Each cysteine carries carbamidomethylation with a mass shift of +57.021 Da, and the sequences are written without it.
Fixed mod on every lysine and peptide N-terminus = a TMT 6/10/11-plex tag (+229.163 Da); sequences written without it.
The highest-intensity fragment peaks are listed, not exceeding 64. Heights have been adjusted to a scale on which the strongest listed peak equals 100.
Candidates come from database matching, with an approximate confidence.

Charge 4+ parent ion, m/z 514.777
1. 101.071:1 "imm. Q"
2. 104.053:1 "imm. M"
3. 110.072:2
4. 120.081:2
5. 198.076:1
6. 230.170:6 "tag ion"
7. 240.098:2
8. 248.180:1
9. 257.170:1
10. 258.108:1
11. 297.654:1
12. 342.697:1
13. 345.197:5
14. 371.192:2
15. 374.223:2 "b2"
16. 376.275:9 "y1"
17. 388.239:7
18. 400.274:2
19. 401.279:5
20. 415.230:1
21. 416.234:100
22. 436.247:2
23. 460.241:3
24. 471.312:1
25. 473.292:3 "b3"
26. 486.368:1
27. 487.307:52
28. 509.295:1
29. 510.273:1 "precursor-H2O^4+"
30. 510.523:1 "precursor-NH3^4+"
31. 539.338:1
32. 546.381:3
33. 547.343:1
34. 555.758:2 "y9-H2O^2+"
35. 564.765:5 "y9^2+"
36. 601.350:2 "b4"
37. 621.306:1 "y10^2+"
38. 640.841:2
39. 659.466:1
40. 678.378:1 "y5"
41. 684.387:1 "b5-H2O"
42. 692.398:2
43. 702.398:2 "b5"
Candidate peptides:
* GSVQTIIPLSDGGGMK plus a calcium ion in place of two protons (+37.947 Da), site not determined (about even)

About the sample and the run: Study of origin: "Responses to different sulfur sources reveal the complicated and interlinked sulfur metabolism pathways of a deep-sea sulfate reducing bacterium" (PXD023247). In terms of species, the sample is from Oceanidesulfovibrio marinus. Sample details: run type: fraction series; strain: CS1; material: cells. The peptides come from proteins digested with trypsin. Fragmentation by HCD; spectra measured on Q Exactive Plus.